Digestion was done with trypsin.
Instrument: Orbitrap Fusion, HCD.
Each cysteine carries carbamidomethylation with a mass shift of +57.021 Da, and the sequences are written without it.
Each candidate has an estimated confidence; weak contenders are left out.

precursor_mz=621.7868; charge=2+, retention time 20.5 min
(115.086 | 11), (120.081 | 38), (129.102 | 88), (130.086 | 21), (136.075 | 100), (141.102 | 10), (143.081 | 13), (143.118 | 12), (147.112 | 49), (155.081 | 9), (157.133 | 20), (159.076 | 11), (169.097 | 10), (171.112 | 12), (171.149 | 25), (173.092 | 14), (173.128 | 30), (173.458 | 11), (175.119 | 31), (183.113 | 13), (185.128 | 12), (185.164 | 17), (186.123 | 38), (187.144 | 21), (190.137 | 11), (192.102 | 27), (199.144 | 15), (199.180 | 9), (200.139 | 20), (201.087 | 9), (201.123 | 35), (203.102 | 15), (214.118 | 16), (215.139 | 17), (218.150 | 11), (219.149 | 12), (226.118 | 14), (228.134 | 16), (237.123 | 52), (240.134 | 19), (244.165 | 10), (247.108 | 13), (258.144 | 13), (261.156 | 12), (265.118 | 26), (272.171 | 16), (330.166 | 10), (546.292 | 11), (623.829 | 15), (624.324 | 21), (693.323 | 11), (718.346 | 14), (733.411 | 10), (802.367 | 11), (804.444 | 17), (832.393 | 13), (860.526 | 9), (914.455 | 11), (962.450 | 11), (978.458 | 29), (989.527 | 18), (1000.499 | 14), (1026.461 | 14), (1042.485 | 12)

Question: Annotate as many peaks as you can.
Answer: 147.112 y1, 261.156 y2, 546.292 y5, 693.323 y6, 978.458 y9, 265.118 b2, 129.102 y1-H2O, 130.086 y1-NH3, 914.455 y9-CH4SO, 247.108 b2-H2O, 237.123 a2, 136.075 imm. Y

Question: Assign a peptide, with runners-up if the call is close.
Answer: YTGDIM[Oxidation]GDLNK (prob. 99%)

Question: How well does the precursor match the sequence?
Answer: The mass error is -0.6 ppm, as the calculated m/z is 621.7872.

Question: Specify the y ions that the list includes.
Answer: y1, y2, y5, y6 and y9.

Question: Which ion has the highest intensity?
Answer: m/z 136.075 is imm. Y: the immonium ion of tyrosine.

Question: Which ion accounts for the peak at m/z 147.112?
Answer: What appears at m/z 147.112 is y1, namely the last residue (K), charge 1+.